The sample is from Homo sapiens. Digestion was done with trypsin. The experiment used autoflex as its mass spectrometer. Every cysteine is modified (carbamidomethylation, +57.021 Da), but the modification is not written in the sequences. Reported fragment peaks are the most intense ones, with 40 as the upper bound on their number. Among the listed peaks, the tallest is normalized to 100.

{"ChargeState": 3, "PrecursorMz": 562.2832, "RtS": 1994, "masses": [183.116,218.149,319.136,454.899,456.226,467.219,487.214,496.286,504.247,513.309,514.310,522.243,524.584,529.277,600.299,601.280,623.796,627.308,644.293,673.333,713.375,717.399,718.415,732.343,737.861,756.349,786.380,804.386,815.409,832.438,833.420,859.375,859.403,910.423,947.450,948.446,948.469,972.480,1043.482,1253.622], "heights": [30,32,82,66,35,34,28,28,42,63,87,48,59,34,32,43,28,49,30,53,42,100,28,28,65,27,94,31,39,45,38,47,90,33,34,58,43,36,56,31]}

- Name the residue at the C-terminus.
  Y = tyrosine.

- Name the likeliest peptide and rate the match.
  1) IPEVHHISQDPLHY, probability 99%

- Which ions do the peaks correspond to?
  319.136: y2
529.277: y4
623.796: y10^2
627.308: b11^2
644.293: y5
673.333: y11^2
713.375: b6
737.861: y12^2
786.380: y13^2
859.403: y7
972.480: y8
1253.622: b11

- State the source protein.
  D-glutamate cyclase, mitochondrial (DGLUCY, Q7Z3D6), residues 271 to 284.

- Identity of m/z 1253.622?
  The peak at m/z 1253.622 belongs to b11, i.e. the first 11 residues (IPEVHHISQDP), charge 1+.

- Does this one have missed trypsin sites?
  No, none.

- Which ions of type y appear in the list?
  y2, y4, y5, y7, y8, y10, y11, y12 and y13.